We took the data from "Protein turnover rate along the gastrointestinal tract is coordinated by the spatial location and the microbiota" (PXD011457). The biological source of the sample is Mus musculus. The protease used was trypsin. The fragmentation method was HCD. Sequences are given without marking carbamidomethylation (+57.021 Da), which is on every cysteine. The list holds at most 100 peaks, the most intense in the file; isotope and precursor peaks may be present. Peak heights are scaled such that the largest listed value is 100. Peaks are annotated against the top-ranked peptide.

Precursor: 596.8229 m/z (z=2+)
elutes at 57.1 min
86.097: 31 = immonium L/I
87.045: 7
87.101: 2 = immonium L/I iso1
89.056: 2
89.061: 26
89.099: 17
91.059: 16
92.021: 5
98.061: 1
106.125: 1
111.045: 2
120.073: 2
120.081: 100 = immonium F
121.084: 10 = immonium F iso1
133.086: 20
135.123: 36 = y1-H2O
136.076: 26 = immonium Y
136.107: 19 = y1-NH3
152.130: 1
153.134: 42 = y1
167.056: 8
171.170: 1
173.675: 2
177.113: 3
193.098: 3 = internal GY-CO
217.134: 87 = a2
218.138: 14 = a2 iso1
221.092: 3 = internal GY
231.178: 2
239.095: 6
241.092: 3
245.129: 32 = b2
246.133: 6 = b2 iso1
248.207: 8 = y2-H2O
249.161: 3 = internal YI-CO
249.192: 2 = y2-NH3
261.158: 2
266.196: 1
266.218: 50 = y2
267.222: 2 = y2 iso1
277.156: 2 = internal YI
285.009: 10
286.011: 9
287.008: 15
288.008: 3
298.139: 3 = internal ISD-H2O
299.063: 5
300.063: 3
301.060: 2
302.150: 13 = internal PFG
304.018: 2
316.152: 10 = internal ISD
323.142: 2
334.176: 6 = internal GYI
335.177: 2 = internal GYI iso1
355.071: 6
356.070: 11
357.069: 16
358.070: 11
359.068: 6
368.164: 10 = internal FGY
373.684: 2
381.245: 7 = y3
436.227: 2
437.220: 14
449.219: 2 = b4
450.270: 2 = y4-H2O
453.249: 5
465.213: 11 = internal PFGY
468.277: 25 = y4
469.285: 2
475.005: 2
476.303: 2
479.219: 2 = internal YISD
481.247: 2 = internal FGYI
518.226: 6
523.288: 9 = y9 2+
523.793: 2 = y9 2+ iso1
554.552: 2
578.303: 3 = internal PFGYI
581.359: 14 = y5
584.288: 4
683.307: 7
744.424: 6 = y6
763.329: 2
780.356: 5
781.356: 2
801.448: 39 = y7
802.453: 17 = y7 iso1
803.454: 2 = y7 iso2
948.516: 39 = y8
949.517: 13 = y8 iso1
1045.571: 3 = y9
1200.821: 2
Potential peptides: {"FPFGYISDLK[Label:13C(6)]": "99%"}
Theoretical neutral mass: 1191.6271 Da; Precursor error: +3.4 ppm; Bonds covered: 9 of 9; Order not shown by the fragments: none